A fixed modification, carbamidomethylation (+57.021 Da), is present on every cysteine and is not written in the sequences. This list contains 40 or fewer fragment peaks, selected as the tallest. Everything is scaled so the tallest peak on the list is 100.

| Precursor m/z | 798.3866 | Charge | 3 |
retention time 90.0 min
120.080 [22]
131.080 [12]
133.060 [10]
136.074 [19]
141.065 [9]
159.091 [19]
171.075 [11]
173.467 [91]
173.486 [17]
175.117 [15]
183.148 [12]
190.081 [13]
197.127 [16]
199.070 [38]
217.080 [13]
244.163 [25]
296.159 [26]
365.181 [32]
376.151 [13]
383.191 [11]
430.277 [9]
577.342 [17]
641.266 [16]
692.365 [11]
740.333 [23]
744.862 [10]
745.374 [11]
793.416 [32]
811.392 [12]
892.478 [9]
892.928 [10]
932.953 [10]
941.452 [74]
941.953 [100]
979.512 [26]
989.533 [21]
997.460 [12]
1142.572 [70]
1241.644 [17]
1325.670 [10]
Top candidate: [Gln->pyro-Glu]-QIASEPYDQHVYSVTDFAALR
Estimated probability: 0.99
Formula: C108H157N27O35 | Intensity explained: 72% | Cleavages seen: 14 of 20 | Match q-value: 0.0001 | Measured neutral mass: 2392.138 Da
Annotated peaks: [(120.080, "immonium F"), (136.074, "immonium Y"), (175.117, "y_1"), (197.127, "a_2"), (199.070, "int(SE-H2O)"), (217.080, "int(SE)"), (296.159, "b_3"), (365.181, "b_4-H2O"), (376.151, "int(PYD)"), (383.191, "b_4"), (430.277, "y_4"), (577.342, "y_5"), (641.266, "int(PYDQH)"), (692.365, "y_6"), (740.333, "int(PYDQHV)"), (745.374, "y_13-NH3++"), (793.416, "y_7"), (811.392, "y_14++"), (892.478, "y_8"), (892.928, "y_15++"), (932.953, "y_16-NH3++"), (941.452, "y_16++"), (941.953, "y_16++ isotope"), (979.512, "y_9"), (997.460, "y_17-NH3++"), (1142.572, "y_10"), (1241.644, "y_11")]

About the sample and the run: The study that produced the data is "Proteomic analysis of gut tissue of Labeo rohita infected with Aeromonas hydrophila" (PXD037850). Sample organism: Labeo rohita. Experimental condition: material: intestine tissue; treatment: vehicle (PBS injection); time: 48 hours post infection. Protease for the digest: trypsin. Fragment spectra were generated by HCD and measured on Orbitrap Fusion.